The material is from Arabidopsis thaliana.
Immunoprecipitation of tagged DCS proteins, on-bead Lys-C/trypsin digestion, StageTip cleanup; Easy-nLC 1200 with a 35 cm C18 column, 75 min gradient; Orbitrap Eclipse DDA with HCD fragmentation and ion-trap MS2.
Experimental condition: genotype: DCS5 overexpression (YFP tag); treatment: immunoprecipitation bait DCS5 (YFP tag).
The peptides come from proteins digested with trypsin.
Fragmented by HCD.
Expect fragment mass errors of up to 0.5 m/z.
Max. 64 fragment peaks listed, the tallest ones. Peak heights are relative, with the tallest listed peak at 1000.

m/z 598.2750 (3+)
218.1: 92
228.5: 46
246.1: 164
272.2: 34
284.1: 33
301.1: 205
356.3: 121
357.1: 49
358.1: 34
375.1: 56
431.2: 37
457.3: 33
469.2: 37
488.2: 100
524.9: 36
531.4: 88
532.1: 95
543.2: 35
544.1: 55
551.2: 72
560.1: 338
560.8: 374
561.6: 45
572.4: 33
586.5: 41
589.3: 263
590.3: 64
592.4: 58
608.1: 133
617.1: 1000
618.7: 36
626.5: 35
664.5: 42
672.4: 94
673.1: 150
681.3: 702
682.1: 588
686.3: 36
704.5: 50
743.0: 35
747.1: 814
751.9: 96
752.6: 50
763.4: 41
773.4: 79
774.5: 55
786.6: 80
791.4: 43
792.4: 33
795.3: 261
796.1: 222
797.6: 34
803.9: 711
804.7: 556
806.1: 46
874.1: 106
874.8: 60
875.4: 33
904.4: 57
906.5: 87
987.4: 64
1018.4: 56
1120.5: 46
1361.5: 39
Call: GENMELGRDSDTGGQVK - 0.99
Molecular formula: C70H117N23O30S; Residues the ladder does not order: G1-E2, G14-Q15, V16-K17
Assignments: 246.1 [y2], 284.1 [b3-NH3], 301.1 [b3], 356.3 [y3-H2O], 431.2 [y4], 488.2 [y5], 532.1 [y10++], 543.2 [b5-H2O], 544.1 [b5-NH3], 551.2 [y11-H2O++], 560.1 [y11++], 589.3 [y6], 590.3 [y6 13C], 608.1 [y12-H2O++ or y12-NH3++], 617.1 [y12++], 672.4 [y13-H2O++], 681.3 [y13++], 686.3 [y7-H2O], 704.5 [y7], 747.1 [y14++], 791.4 [y8], 795.3 [y15-NH3++ or y15-H2O++], 803.9 [y15++], 906.5 [y9], 1361.5 [y13]